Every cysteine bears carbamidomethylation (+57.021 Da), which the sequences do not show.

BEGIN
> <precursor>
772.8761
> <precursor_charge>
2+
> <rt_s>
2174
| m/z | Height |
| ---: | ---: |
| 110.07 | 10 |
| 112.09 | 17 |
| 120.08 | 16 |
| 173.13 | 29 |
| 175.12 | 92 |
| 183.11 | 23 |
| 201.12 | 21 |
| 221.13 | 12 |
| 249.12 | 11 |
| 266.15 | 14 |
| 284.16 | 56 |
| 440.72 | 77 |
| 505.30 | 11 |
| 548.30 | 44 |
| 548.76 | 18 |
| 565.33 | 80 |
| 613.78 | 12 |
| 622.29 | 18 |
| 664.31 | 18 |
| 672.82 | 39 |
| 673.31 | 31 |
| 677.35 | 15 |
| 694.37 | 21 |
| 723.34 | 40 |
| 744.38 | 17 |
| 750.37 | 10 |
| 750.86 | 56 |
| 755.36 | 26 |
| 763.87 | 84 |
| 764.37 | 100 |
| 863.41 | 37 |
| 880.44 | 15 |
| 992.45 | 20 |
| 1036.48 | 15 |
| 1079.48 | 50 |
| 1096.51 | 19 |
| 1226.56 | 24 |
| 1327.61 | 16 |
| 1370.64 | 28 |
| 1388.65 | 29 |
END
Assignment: VTTFSEGEEPHRR
How sure: 0.99
Modifications: none | Elemental formula: C65H101N21O23 | Calculated mass: 1543.7379 Da | Intensity explained: 84% | Backbone bonds with an ion: 8 of 12
Peak labels:
- 175.12: y1
- 565.33: y4
- 694.37: y5
- 880.44: y7
- 440.72: y7 2+
- 1096.51: y9
- 548.76: y9 2+
- 622.29: y10 2+
- 672.82: y11 2+
- 723.34: y12 2+
- 201.12: b2
- 1370.64: b12
- 548.30: y4-NH3
- 677.35: y5-NH3
- 863.41: y7-NH3
- 992.45: y8-NH3
- 1079.48: y9-NH3
- 1226.56: y10-NH3
- 613.78: y10-NH3 2+
- 1327.61: y11-NH3
- 664.31: y11-NH3 2+
- 183.11: b2-H2O
- 284.16: b3-H2O
- 173.13: a2
- 763.87: precursor-H2O 2+
- 764.37: precursor-NH3 2+
- 221.13: internal TF-CO
- 249.12: internal TF
- 110.07: H immonium
- 112.09: R-NH3 immonium
- 120.08: F immonium

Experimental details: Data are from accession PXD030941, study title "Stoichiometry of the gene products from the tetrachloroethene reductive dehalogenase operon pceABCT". Organism: Dehalobacter restrictus. Sonication lysis, ultracentrifugation into soluble and membrane fractions, RapiGest, reduction/alkylation, Trypsin/LysC digestion, C18 stage tip; nanoLC C18 150 min gradient on Orbitrap Exploris 480, DDA top10 HCD. The proteins had been digested by trypsin. Fragmentation by HCD; spectra measured on Orbitrap Exploris 480.